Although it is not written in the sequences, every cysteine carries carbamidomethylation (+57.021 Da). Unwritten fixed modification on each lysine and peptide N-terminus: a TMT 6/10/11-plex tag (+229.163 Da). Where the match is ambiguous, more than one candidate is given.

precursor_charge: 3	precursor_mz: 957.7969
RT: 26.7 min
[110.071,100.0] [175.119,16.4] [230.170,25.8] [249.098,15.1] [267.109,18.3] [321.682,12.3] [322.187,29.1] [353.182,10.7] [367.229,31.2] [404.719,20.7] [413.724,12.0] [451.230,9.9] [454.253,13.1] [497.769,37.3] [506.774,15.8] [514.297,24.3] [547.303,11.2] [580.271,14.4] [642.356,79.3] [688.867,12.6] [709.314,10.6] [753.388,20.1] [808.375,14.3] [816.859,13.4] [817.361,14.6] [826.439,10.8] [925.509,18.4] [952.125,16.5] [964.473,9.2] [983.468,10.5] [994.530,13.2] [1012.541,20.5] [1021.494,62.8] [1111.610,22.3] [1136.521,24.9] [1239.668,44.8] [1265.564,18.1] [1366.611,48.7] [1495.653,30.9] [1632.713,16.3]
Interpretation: HFQPSVSVQHETEDGGVVEEEFR
Certainty: very strong, 99%
Modifications: only the fixed ones | Molecular formula: C122[13C]4H188N33[15N]O43 | Mass error: +0.5 ppm | From protein: Type VI secretion system contractile sheath small subunit (EU348_16565, A0A411DQP1)
Interpreted peaks:
[110.071,100.0][Imm-H] [175.119,16.4][y1] [230.170,25.8][intact tag] [249.098,15.1][HE-H2O internal] [267.109,18.3][HE internal] [321.682,12.3][b3 2+] [322.187,29.1][y2] [353.182,10.7][unassigned] [367.229,31.2][b1] [404.719,20.7][b5-H2O 2+] [413.724,12.0][b5 2+] [451.230,9.9][y3] [454.253,13.1][b6-H2O 2+] [497.769,37.3][b7-H2O 2+] [506.774,15.8][b7 2+] [514.297,24.3][b2] [547.303,11.2][b8-H2O 2+] [580.271,14.4][y4] [642.356,79.3][b3] [688.867,12.6][b10 2+] [709.314,10.6][y5] [753.388,20.1][b11 2+] [808.375,14.3][unassigned] [816.859,13.4][y14 2+] [817.361,14.6][y14 2+ 13C] [826.439,10.8][b5] [925.509,18.4][b6] [952.125,16.5][p-NH3 3+] [964.473,9.2][y8] [983.468,10.5][unassigned] [994.530,13.2][b7-H2O] [1012.541,20.5][b7] [1021.494,62.8][y9] [1111.610,22.3][b8] [1136.521,24.9][y10] [1239.668,44.8][b9] [1265.564,18.1][y11] [1366.611,48.7][y12] [1495.653,30.9][y13] [1632.713,16.3][y14]

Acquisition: The analysed material came from Chryseobacterium sp. P567. Experimental condition: strain: WX1; material: cells; time: 24 h; medium: doxycycline degradation medium. Digestion was done with trypsin. These are HCD spectra acquired on Orbitrap Exploris 480.